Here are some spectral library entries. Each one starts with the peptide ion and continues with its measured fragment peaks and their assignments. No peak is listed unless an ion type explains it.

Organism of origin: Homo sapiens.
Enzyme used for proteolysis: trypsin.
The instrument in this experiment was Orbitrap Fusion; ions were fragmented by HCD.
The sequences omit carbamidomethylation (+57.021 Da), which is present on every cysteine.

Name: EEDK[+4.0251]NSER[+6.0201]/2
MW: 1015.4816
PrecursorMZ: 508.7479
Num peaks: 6
181.138 23 y1
397.216 41 y3
499.747 100 p-H2O 2+
500.239 37 p-NH3 2+
511.257 59 y4
758.407 38 y6
Confidence in the match: secure, 99%

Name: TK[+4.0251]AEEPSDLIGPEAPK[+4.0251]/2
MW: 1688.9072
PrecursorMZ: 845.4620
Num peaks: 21
133.127 38 y1-H2O
234.174 28 b2
248.191 33 y2
287.200 9 b3-H2O
305.210 9 b3
319.227 10 y3
413.202 8 internal PSDL
545.318 10 y5
563.298 27 b5
564.313 8 y11 2+
602.347 48 y6
715.426 13 y7
794.929 8 y15 2+
828.508 19 y8
836.959 9 p-NH3 2+
862.419 10 b8
1088.565 9 b10
1127.622 100 y11
1256.659 19 y12
1385.713 21 y13
1456.750 44 y14
Confidence in the match: secure, 99%